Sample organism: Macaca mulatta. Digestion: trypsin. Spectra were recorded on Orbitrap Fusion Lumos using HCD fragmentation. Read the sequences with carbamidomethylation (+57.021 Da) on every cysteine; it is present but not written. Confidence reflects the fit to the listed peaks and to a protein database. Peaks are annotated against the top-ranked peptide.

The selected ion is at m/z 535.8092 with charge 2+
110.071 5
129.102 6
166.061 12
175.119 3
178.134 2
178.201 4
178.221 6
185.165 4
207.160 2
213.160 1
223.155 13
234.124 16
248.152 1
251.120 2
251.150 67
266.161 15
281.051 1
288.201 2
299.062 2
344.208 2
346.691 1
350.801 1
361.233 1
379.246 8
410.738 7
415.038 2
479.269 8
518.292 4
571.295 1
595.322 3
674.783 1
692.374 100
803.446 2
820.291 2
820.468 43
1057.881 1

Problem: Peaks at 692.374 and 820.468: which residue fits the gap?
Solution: The step is 128.094; lysine (K) has residue mass 128.095 and matches it.

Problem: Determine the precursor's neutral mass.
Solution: 1069.604 Da, which is the difference m/z − 1.00728 multiplied by 2.

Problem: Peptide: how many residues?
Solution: It has 9 residues.

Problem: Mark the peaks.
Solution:
ion	m/z
y1	175.119
y5	595.322
y6	692.374
y6^2	346.691
y7	820.468
y7^2	410.738
y8^2	479.269
b2	251.150
b3	379.246
y7-NH3	803.446
b3-H2O	361.233
a2	223.155
int. HK	266.161
H immonium	110.071

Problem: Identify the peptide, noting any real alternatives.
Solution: LHKPGVYTR
Chance of being right: 0.99

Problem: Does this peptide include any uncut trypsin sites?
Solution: No site was missed.

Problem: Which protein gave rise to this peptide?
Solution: Hepatocyte growth factor activator serine protease (EGK_00031, G7MFS9), residues 836 to 844 (shared; other genes: 1).

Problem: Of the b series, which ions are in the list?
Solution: b2 and b3.

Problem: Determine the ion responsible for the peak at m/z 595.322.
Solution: The peak at m/z 595.322 belongs to y5, i.e. the last 5 residues (GVYTR), charge 1+.